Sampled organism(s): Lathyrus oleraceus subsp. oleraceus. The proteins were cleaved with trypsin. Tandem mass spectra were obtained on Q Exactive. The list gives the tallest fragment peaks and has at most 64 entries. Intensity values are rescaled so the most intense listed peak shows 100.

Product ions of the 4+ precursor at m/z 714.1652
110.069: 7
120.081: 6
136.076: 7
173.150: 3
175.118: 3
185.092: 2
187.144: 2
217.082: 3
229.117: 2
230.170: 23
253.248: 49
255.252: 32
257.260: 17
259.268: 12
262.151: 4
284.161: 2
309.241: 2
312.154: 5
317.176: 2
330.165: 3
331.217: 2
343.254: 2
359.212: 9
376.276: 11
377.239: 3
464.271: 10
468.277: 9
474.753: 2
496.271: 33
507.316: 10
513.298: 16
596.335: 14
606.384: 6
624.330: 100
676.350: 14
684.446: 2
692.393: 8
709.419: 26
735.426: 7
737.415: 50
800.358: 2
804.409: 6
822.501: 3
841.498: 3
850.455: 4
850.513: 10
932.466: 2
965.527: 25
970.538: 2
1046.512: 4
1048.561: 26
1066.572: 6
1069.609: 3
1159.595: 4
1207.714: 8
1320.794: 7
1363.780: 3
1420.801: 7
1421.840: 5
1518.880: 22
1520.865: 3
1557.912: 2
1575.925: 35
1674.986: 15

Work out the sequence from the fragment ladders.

The uncharged mass of the precursor at m/z 714.1652 (4+) is 2852.632 Da.

We read the y series from the C-terminus, starting from water plus a proton (19.018):
y1 376.276: +357.258 = K(+229.16)
y2 507.316: +131.040 = M
y3 606.384: +99.068 = V
y4 735.426: +129.042 = E
y5 850.455: +115.029 = D
y6 1207.714: +357.259 = K(+229.16)
y7 1320.794: +113.080 = L/I
y8 1421.840: +101.046 = T
y10 1575.925: +154.085 = a gap that could be G + P
y11 1674.986: +99.061 = V
Delta mass, final y ion to intact peptide (MH+): 1178.65 = an unread stretch

Beginning at a proton (1.007), read the b ions from the N-terminus:
b1 359.212: +358.205 = E with the terminal +229.16
b2 496.271: +137.059 = H
b3 624.330: +128.059 = Q
b4 737.415: +113.085 = L/I
b6 965.527: +228.112 = a gap that could be D + L/I, or E + V, or M + P
b7 1066.572: +101.045 = T

Joining the ladders at b 1066.572 and y 1674.986: 113.09 = L/I

Partial sequence: [TMT6plex]-EHQL[228.112 Da]TLV[154.085 Da]TLK[TMT6plex]DEVMK[TMT6plex]. Read L as L or I.

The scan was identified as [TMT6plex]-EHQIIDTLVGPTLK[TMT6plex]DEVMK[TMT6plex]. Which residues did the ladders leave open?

228.112: ID, 228.111 by calculation
154.085: GP, 154.074 by calculation
Whole peptide: calculated 2852.629 Da, measured 2852.632.

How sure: 99%
Peak labels:
217.082	int. DT
229.117	int. ID
230.170	tag ion
312.154	int. IDT-H2O
330.165	int. IDT
331.217	a1
359.212	b1
376.276	y1
468.277	a2
474.753	b6-NH3^2+
496.271	b2
507.316	y2
596.335	a3
606.384	y3
624.330	b3
709.419	a4
735.426	y4
737.415	b4
850.455	y5
965.527	b6
1048.561	b7-H2O
1066.572	b7
1207.714	y6
1320.794	y7
1421.840	y8
1557.912	y10-H2O
1575.925	y10
1674.986	y11